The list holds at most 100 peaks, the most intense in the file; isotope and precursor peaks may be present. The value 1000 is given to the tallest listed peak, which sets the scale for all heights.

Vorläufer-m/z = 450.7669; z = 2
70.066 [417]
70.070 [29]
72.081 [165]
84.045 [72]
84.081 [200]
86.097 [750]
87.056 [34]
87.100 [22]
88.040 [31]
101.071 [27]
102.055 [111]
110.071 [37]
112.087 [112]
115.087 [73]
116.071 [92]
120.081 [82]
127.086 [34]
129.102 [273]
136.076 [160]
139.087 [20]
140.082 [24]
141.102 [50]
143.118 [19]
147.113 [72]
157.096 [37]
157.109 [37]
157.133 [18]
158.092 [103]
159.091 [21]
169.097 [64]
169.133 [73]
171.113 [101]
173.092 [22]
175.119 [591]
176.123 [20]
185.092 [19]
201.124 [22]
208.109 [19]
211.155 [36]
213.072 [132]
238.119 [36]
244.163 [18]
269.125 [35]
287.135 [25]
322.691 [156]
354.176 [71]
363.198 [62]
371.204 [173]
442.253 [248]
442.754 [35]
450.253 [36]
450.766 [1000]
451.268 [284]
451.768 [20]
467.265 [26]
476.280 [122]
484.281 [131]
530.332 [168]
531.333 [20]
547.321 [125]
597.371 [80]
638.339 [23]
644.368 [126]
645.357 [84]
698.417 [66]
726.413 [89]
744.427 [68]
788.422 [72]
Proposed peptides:
* RVDILER (prob. 99%)
Modified residues: none
Calculated monoisotopic mass: 899.5189 Da
Precursor error: +0.4 ppm
Matched intensity: 60%
Backbone bonds with an ion: 6 of 6
Measured neutral mass: 899.519 Da
Fragment assignments:
| m/z | ion |
|---|---|
| 450.766 | prec++ |
| 86.097 | immonium L/I |
| 175.119 | y1 |
| 451.268 | prec++ M+1 |
| 442.253 | prec-NH3++ |
| 371.204 | b3 |
| 530.332 | y4 |
| 72.081 | immonium V |
| 484.281 | b4 |
| 112.087 | immonium R-NH3 |
| 102.055 | immonium E |
| 158.092 | y1-NH3 |
| 726.413 | b6 |
| 645.357 | y5 |
| 597.371 | b5 |
| 84.045 | immonium E-H2O |
| 354.176 | b3-NH3 |
| 744.427 | y6 |
| 698.417 | a6 |
| 157.109 | y1-H2O |
| 442.754 | prec-NH3++ M+1 |
| 88.040 | immonium D |
| 467.265 | b4-NH3 |
| 287.135 | y2-NH3 |
| 87.100 | immonium L/I M+1 |
| 531.333 | y4 M+1 |
| 176.123 | y1 M+1 |
| 451.768 | prec++ M+2 |

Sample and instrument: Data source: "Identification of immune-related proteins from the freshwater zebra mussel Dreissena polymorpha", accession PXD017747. Sampled organism(s): Dreissena polymorpha. Enzyme used for proteolysis: trypsin. The instrument used was Q Exactive HF.